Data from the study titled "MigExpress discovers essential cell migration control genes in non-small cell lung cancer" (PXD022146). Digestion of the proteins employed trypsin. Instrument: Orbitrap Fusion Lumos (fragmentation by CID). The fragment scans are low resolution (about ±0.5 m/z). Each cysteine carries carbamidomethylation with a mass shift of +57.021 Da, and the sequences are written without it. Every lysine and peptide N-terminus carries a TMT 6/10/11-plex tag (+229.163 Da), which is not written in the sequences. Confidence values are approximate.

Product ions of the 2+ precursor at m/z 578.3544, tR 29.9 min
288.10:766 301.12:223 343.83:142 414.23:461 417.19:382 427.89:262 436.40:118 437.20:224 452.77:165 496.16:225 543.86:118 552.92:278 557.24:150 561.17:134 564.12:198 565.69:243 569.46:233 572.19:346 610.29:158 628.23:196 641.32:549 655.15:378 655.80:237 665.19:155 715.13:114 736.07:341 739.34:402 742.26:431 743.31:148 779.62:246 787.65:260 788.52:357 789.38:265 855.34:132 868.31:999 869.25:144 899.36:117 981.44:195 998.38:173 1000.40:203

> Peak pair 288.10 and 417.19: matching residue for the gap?
Spacing 129.09 -> glutamate (E), residue mass 129.04.

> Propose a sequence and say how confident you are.
- ALPVEELR, 99%

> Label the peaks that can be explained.
- 288.10: y2 +LR
- 417.19: y3 +E
- 742.26: y6 +PVE
- 855.34: y7 +L
- 301.12: b1 +A
- 414.23: b2 +L
- 610.29: b4 +PV
- 739.34: b5 +E
- 868.31: b6 +E
- 981.44: b7 +L
- 628.23: y5-NH3
- 569.46: precursor-H2O²⁺
- 743.31: y6 M+1
- 869.25: b6 M+1

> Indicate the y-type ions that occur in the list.
y2, y3, y6 and y7.

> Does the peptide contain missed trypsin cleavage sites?
Zero missed sites.

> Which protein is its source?
Protein Shroom1 (SHROOM1, Q2M3G4), residues 780 to 787.

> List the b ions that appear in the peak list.
b1, b2, b4, b5, b6 and b7.